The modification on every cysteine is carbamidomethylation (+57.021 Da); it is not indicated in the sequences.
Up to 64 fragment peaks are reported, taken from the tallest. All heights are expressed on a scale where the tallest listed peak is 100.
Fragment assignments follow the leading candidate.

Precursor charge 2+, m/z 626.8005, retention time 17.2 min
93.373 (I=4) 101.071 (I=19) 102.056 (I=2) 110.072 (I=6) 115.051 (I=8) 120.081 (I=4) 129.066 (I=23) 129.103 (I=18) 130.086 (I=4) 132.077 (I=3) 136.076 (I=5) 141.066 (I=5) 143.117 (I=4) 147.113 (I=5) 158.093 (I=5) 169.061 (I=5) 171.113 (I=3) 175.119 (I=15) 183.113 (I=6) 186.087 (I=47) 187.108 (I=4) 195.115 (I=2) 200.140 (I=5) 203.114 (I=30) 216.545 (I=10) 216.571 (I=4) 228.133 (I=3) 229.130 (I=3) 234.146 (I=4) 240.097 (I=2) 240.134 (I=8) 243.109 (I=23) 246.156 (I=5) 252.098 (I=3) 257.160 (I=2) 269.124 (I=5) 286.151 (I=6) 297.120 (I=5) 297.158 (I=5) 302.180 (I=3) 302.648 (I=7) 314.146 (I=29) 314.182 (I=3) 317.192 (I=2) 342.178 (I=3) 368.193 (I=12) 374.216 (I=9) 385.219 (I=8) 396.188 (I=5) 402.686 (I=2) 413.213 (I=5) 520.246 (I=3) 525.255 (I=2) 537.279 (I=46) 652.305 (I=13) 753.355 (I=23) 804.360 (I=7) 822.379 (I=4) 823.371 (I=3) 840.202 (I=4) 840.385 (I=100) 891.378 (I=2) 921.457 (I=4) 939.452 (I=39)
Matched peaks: 175.119: y1 | 246.156: y2 | 317.192: y3 | 374.216: y4 | 537.279: y5 | 652.305: y6 | 753.355: y7 | 840.385: y8 | 939.452: y9 | 129.066: b2 | 186.087: b3 | 314.146: b4 | 413.213: b5 | 229.130: y2-NH3 | 822.379: y8-H2O | 525.255: y10-H2O(2+) | 297.120: b4-NH3 | 396.188: b5-NH3 | 101.071: a2 | 158.093: a3 | 286.151: a4 | 385.219: a5 | 115.051: int. GG | 187.108: int. VS | 200.140: int. QV-CO | 228.133: int. QV | 243.109: int. GGQ | 342.178: int. GGQV | 136.076: immonium Y
Potential peptides:
1. AGGQVSTDYGAAR (firm)
Mods: none | Chemical formula: C51H81N17O20 | Theoretical neutral mass: 1251.5844 Da | Mass error: +1.7 ppm | Explained intensity: 70% | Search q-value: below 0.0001 | Protein match: Phosphatidylinositol glycan biosynthesis class s (EmuJ_000476700, A0A068Y340) | Protein positions: 303-315 | Taxon: Echinococcus multilocularis | Precursor neutral mass: 1251.586 Da

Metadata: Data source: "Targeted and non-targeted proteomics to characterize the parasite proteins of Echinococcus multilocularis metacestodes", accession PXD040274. The sample under study is from Echinococcus multilocularis. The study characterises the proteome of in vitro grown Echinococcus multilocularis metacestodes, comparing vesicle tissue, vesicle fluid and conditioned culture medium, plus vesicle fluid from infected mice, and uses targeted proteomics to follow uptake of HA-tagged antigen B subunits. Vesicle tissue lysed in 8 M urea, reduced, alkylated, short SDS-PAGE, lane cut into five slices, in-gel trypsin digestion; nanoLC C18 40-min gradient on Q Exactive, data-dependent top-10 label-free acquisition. Recorded for this sample: material: metacestode vesicle tissue; method: nanoLC C18, Q Exactive, data-dependent label-free. Proteolysis was carried out with trypsin. Ions fragmented via HCD.